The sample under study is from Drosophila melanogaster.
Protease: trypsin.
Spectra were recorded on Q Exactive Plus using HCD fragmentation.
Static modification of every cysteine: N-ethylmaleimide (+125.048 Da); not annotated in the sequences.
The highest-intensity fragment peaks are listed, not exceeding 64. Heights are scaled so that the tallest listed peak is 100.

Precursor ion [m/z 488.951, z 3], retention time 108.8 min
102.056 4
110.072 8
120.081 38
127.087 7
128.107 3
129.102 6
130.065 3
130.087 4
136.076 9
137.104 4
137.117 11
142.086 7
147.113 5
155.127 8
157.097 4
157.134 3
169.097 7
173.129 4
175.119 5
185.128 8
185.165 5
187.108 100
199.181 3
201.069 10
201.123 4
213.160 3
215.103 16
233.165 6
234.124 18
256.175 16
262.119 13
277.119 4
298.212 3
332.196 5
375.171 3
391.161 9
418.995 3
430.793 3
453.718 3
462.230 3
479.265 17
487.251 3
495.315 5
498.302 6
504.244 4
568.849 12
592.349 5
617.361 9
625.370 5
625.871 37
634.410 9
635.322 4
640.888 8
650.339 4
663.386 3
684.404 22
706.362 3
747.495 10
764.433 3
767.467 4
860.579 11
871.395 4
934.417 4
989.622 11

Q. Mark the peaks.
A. 155.13 (y1 +K[+8.0142]), 256.18 (y2 +T), 498.30 (y4 +IE), 634.41 (y5 +K[+8.0142]), 747.50 (y6 +I), 860.58 (y7 +L), 430.79 (y7²⁺), 989.62 (y8 +E), 495.32 (y8²⁺), 568.85 (y9²⁺ +F), 625.87 (y10²⁺ +N), 215.10 (b2 +DV), 137.12 (y1-H2O), 617.36 (y10-NH3²⁺), 187.11 (a2), 234.12 (internal-NF-CO), 262.12 (internal-NF), 277.12 (internal-FE), 391.16 (internal-NFE), 504.24 (internal-NFEL), 102.06 (imm(E)), 120.08 (imm(F))

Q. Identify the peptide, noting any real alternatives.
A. DVNFELIK[+8.0142]IETK[+8.0142] - firm, 99%

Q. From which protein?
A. T-complex protein 1 subunit epsilon (CCT5, Q7KKI0), residues 204 to 215; number of other genes with the same peptide: 1.

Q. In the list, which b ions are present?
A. b2.

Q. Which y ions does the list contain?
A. y1, y2, y4, y5, y6, y7, y8, y9 and y10.

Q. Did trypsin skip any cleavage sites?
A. Zero.